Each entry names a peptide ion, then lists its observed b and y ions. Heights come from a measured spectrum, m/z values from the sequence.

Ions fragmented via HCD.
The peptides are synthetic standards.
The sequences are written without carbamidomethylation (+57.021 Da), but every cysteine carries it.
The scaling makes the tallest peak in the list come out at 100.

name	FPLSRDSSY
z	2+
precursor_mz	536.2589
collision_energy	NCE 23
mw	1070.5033
#m/z  norm. int.  annotation
182.081  12  y1
245.128  14  b2
269.113  4  y2
358.213  5  b3
402.206  1  b7^2+
414.198  6  y7^2+
445.245  2  b4
445.722  9  b8^2+
462.725  100  y8^2+
627.273  2  y5
714.305  18  y6
716.373  1  b6
803.405  4  b7
827.389  41  y7
890.437  9  b8
924.442  17  y8
$$$$

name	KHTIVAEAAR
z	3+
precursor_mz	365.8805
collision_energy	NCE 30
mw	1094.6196
#m/z  norm. int.  annotation
175.119  28  y1
246.156  17  y2
259.140  3  y5^2+
266.161  18  b2
317.193  64  y3
367.209  17  b3
446.236  59  y4
480.293  18  b4
517.273  100  y5
579.361  5  b5
616.341  14  y6
$$$$

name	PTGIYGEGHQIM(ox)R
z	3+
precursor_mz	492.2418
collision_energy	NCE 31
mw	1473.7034
#m/z  norm. int.  annotation
175.119  15  y1
199.108  30  b2
256.129  16  b3
322.154  8  y2
350.682  10  y5^2+
369.213  9  b4
379.192  15  y6^2+
435.238  18  y3
443.714  7  y7^2+
456.714  7  b9^2+
472.224  32  y8^2+
520.743  3  b10^2+
532.277  3  b5
553.756  100  y9^2+
563.297  34  y4
589.298  2  b6
610.298  10  y10^2+
638.809  68  y11^2+
689.333  78  y12^2+
700.356  13  y5
757.377  26  y6
886.420  8  y7
943.441  37  y8
1106.505  20  y9
$$$$

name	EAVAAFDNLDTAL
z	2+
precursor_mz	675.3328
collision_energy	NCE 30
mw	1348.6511
#m/z  norm. int.  annotation
132.102  93  y1
201.087  100  b2
203.139  90  y2
300.155  67  b3
304.187  14  y3
371.193  40  b4
442.230  44  b5
532.298  6  y5
589.298  18  b6
704.325  9  b7
818.368  37  b8
931.452  22  b9
1046.479  15  b10
1147.527  8  b11
$$$$

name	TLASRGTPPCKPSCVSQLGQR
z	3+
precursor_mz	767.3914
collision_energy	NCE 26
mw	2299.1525
#m/z  norm. int.  annotation
566.282  43  y10^2+
630.330  14  y11^2+
633.835  7  b12^2+
687.378  50  b7
688.374  29  y6
787.442  7  y7
807.398  21  y14^2+
947.473  7  y8
1034.505  14  y9
1041.515  29  b10
1043.518  7  y19^2+
1131.557  100  y10
1169.609  21  b11
$$$$

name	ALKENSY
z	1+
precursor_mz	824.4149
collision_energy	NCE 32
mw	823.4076
#m/z  norm. int.  annotation
185.128  8  b2
269.113  13  y2
313.223  22  b3
383.156  7  y3
442.266  100  b4
512.199  6  y4
556.309  33  b5
640.294  82  y5
643.341  24  b6
753.378  7  y6
$$$$

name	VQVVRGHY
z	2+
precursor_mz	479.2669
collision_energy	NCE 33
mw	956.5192
#m/z  norm. int.  annotation
182.081  13  y1
228.134  34  b2
319.140  5  y2
327.203  4  b3
365.703  5  y6^2+
376.162  5  y3
388.730  4  b7^2+
429.733  14  y7^2+
532.263  8  y4
582.372  2  b5
631.331  34  y5
639.394  4  b6
730.399  100  y6
776.453  8  b7
858.458  23  y7
$$$$

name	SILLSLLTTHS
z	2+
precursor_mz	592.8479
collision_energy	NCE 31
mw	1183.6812
#m/z  norm. int.  annotation
201.123  100  b2
243.109  29  y2
314.207  88  b3
344.156  17  y3
427.292  10  b4
445.204  33  y4
514.324  6  b5
558.288  29  y5
671.372  22  y6
758.404  100  y7
871.488  57  y8
984.572  48  y9
$$$$

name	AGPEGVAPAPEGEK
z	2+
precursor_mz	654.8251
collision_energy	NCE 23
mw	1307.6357
#m/z  norm. int.  annotation
147.113  2  y1
226.119  3  b3
333.177  4  y3
355.161  20  b4
412.183  11  b5
511.251  55  b6
559.272  16  y5
582.288  58  b7
590.796  100  y12^2+
619.307  13  y13^2+
630.309  3  y6
679.341  2  b8
727.362  85  y7
750.378  8  b9
798.399  69  y8
897.468  11  y9
954.489  24  y10
976.473  1  b11
1083.532  3  y11
1162.537  2  b13
$$$$

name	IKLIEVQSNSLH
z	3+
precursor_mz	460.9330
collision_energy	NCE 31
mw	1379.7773
#m/z  norm. int.  annotation
156.077  100  y1
242.186  15  b2
269.161  14  y2
279.138  3  y5^2+
299.202  6  b5^2+
343.167  4  y6^2+
348.736  3  b6^2+
355.270  13  b3
356.193  11  y3
392.701  1  y7^2+
468.354  6  b4
470.236  17  y4
557.268  75  y5
597.397  33  b5
634.354  3  y11^2+
685.326  14  y6
696.465  15  b6
784.395  4  y7
824.524  1  b7
913.437  3  y8
1026.521  1  y9
$$$$

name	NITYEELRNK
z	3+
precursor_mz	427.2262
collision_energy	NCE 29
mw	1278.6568
#m/z  norm. int.  annotation
147.113  13  y1
228.134  12  b2
261.156  5  y2
265.674  17  y4^2+
329.182  1  b3
330.195  6  y5^2+
394.717  27  y6^2+
417.257  13  y3
476.248  65  y7^2+
510.261  2  b8^2+
526.772  85  y8^2+
530.341  28  y4
583.314  6  y9^2+
659.383  41  y5
788.426  100  y6
951.489  14  y7
1052.537  2  y8
$$$$

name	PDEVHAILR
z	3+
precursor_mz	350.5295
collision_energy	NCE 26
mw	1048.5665
#m/z  norm. int.  annotation
175.119  14  y1
213.087  8  b2
288.203  21  y2
289.632  43  b5^2+
305.195  57  y5^2+
325.151  6  b6^2+
342.130  22  b3
354.729  27  y6^2+
401.287  38  y3
419.251  10  y7^2+
441.198  16  b4
472.324  94  y4
476.764  100  y8^2+
578.257  7  b5
609.383  42  y5
649.294  3  b6
708.452  11  y6
$$$$

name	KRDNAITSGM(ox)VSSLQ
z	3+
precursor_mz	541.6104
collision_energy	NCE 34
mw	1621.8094
#m/z  norm. int.  annotation
147.076  100  y1
260.160  14  y2
293.159  2  b5^2+
349.701  3  b6^2+
400.230  3  b3
472.251  15  b9^2+
514.273  7  b4
545.769  40  b10^2+
585.310  6  b5
595.303  15  b11^2+
638.819  8  b12^2+
682.335  7  b13^2+
698.394  10  b6
738.877  2  b14^2+
799.442  5  b7
886.474  2  b8
943.496  4  b9
1090.531  5  b10
$$$$

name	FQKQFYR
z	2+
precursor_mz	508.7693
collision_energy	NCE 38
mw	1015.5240
#m/z  norm. int.  annotation
175.119  50  y1
276.134  14  b2
338.182  15  y2
371.206  7  y5^2+
404.229  3  b3
485.251  40  y3
532.288  3  b4
613.309  66  y4
741.404  100  y5
869.463  14  y6
$$$$